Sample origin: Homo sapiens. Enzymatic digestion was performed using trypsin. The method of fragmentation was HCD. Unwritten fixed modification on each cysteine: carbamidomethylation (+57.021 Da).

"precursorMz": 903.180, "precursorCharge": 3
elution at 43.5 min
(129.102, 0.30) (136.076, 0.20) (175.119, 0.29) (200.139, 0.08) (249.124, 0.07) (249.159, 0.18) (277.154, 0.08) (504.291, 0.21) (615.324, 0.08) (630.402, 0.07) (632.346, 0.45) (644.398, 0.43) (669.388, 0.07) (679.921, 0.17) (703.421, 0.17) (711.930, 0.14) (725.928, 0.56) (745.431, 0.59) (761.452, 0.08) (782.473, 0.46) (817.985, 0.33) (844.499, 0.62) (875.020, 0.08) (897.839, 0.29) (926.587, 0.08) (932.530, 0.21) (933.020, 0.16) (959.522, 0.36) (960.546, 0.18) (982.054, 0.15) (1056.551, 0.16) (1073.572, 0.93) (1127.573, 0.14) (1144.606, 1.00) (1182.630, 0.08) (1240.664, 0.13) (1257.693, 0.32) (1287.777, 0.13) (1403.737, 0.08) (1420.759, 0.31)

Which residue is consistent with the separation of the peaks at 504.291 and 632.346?
Peak-to-peak difference 128.055; matches glutamine (Q), residue mass 128.059.

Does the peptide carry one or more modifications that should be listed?
Negative.

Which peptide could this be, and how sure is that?
KAKSNRKLTFLYLANDVIQNSKR 0.99

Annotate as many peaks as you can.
{"175.119": "y1", "504.291": "y4", "632.346": "y5", "745.431": "y6", "844.499": "y7", "959.522": "y8", "1073.572": "y9", "1144.606": "y10", "1257.693": "y11", "1420.759": "y12", "200.139": "b2", "926.587": "b8", "1287.777": "b11", "644.398": "b11++", "725.928": "b12++", "782.473": "b13++", "817.985": "b14++", "875.020": "b15++", "932.530": "b16++", "982.054": "b17++", "615.324": "y5-NH3", "1056.551": "y9-NH3", "1127.573": "y10-NH3", "1240.664": "y11-NH3", "1403.737": "y12-NH3", "249.124": "internal TF", "249.159": "internal LY-CO", "277.154": "internal LY", "136.076": "immonium Y"}

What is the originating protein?
Regulation of nuclear pre-mRNA domain-containing protein 1B (RPRD1B, Q9NQG5), residues 50 to 72.